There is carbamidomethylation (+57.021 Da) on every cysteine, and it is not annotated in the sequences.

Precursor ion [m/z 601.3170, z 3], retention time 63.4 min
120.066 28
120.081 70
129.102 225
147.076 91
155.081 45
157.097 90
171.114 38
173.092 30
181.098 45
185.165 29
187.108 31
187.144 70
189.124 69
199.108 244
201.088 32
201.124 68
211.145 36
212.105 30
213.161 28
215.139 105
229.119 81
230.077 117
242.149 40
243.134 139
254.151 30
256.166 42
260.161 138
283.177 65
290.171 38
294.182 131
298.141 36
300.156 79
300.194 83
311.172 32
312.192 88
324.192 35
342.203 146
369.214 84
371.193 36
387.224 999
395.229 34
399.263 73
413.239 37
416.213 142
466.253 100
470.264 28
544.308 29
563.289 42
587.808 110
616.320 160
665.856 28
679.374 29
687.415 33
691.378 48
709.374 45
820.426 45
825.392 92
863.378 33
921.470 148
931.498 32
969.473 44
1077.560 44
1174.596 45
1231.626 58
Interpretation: GVVESVGPGVTEFKPGDK [99%]
PTMs: none | Mass error: +1.9 ppm | Intensity explained: 28% | Bond coverage: 12 of 17 | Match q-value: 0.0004 | Protein: Alcohol dehydrogenase 8b isoform X1 (adh8b, A0AC58H0Q9) | Protein positions: 73-90 | Peptide ends: one end was not made by the enzyme | Residues the ladder does not order: G1-V2, G9-V10, P15-K18
Peak assignments: 129.102 = a2, 616.320 = y12++, 921.470 = y8, 416.213 = y4, 587.808 = y11++, 157.097 = b2, 120.081 = Imm-F, 283.177 = int KPG, 1231.626 = y12, 691.378 = y6, 709.374 = y14++, 1174.596 = y11, 820.426 = y7, 1077.560 = y10, 256.166 = b3, 311.172 = int VGPG, 254.151 = int VGP, 212.105 = int GPG, 544.308 = y5, 665.856 = y13++

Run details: The origin of the sample is Danio rerio. Zebrafish carrying CRISPR knockout alleles of naa80, the actin N-terminal acetyltransferase, were used to test whether Naa80 acetylates actins in vivo. Skeletal muscle, heart and gut from wild-type, heterozygous and homozygous (two allele) adult fish were analysed by shotgun proteomics to read actin N-terminal acetylation status. The sample: material: gut; genotype: wild type. Digestion enzyme: trypsin. Which instrument and fragmentation? Orbitrap Exploris 480 and HCD.